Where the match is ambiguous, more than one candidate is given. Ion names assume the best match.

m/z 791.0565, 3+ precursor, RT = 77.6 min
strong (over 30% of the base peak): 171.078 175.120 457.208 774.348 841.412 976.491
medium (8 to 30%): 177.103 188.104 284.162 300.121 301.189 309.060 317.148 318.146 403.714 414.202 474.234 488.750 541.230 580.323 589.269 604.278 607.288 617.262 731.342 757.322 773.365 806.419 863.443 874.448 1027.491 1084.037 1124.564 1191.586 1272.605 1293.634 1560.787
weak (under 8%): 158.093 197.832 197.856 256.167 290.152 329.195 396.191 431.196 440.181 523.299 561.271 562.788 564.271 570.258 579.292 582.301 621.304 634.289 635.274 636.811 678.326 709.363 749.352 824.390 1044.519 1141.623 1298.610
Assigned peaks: y1 +R at 175.120, y3 +GP at 329.195, y5 +PP at 523.299, y6 +G at 580.323, y7 +E at 709.363, y8 +P at 806.419, y8++ at 403.714, y9 +G at 863.443, y10 +P(+15.99) at 976.491, y10++ at 488.750, y13 +P(+15.99)GF at 1293.634, y16 +PGL at 1560.787, y22++ at 1084.037, b3 +GFP(+15.99) at 318.146, b12 at 1191.586, y1-NH3 at 158.093, a2 at 177.103, a3 at 290.152, internal P(+15.99)GL at 284.162, internal P(+15.99)GFP(+15.99) at 431.196, internal P(+15.99)GLEGH at 607.288
Interpretation: GFP(+15.99)GLEGHPGLP(+15.99)GFP(+15.99)GPEGPPGPR
Probability correct: 70%
Not ruled out: GFP(+15.99)GLEGHP(+15.99)GLPGFP(+15.99)GPEGPPGPR (confidence 10%); GFPGLEGHP(+15.99)GLP(+15.99)GFP(+15.99)GPEGPPGPR (confidence 5%)
Same sequence; the site is what is uncertain.
From protein: Collagen alpha-5(IV) chain (COL4A5, P29400) | Position in protein: 51-74 | Protein's organism: Homo sapiens | Precursor neutral mass: 2370.148 Da

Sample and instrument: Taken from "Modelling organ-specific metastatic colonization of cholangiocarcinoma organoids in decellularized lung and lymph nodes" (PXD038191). Organism: Homo sapiens. Conditions of this sample: material: decellularized lung tissue. Peptides were produced with trypsin as the protease. Acquisition details: instrument Orbitrap Fusion Lumos, fragmentation HCD.